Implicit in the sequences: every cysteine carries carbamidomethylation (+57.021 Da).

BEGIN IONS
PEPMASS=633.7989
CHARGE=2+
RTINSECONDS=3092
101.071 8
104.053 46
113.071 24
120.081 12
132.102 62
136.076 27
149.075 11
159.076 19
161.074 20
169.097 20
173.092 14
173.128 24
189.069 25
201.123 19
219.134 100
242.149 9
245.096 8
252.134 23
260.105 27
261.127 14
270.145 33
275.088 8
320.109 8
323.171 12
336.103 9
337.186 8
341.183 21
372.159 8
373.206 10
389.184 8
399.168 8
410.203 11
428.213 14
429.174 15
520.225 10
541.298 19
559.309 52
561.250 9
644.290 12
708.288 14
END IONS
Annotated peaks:
132.10,y1 +L
219.13,y2 +S
559.31,y6
189.07,b2 +GM
320.11,b3 +M
561.25,b5 +QL
708.29,b6 +M[Oxidation]
201.12,y2-H2O
373.21,y4-H2O
541.30,y6-H2O
644.29,b6-CH4SO
161.07,a2
159.08,AS internal
169.10,PA internal
173.09,AT internal
242.15,QL internal
245.10,M[Oxidation]P internal
252.13,PAT-H2O internal
260.11,MQ internal
261.13,LM[Oxidation] internal
270.15,PAT internal
341.18,PATA internal
389.18,QLM[Oxidation] internal
428.21,PATAS internal
520.23,MQLM[Oxidation] internal
101.07,immonium Q
104.05,immonium M
Rank 1: GMMQLM[Oxidation]PATASL (prob. 0.95)
Modified residues: oxidation on M6
Molecular formula: C52H91N13O17S3
Precursor error: +1.1 ppm
Explained intensity: 78%
Neutral mass: 1265.583 Da
Order taken from the database: G1-M2, Q4-L5, P7-A10

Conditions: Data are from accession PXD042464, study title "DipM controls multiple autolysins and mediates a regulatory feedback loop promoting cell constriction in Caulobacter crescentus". Taxonomy: Caulobacter vibrioides. Sample details: strain: NA1000 derivative; material: cells; extract: anti-FLAG co-immunoprecipitation after formaldehyde crosslinking. Proteins were subjected to digestion with trypsin. Run on Q Exactive Plus, fragmented with HCD.